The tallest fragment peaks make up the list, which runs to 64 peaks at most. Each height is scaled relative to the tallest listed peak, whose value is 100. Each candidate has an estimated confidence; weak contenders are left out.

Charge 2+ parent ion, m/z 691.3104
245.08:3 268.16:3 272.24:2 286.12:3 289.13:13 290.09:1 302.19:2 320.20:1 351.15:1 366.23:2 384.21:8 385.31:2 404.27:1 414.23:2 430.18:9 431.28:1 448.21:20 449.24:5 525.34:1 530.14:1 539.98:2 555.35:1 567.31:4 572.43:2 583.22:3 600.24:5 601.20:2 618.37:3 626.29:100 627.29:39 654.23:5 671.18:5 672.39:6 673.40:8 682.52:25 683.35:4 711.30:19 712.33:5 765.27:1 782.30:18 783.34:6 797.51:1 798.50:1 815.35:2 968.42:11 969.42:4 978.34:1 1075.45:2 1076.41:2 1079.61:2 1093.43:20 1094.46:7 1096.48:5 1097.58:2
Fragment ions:
  289.13 y2
  567.31 y4
  711.30 y6
  782.30 y7
  968.42 y8
  1096.48 y9
  286.12 b2
  600.24 b4
  671.18 b5
  815.35 b7
  1093.43 b9
  268.16 b2-18
  583.22 b4-17
  1075.45 b9-18
  682.52 parent-18(2+)
  601.20 b4 M+1
  712.33 y6 M+1
  783.34 y7 M+1
  969.42 y8 M+1
  1094.46 b9 M+1
  1097.58 y9 M+1
Peptide call: (fo)-KEQWAGSYDNR
Match confidence: 70%
Other contenders: none of these 30%
Observed mass: 1380.606 Da

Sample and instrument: The sample material stems from Arabidopsis thaliana. Proteins were subjected to digestion with trypsin. The mass spectrometer was LTQ Orbitrap Velos. Low-resolution MS/MS; allow 0.5 m/z on fragment masses.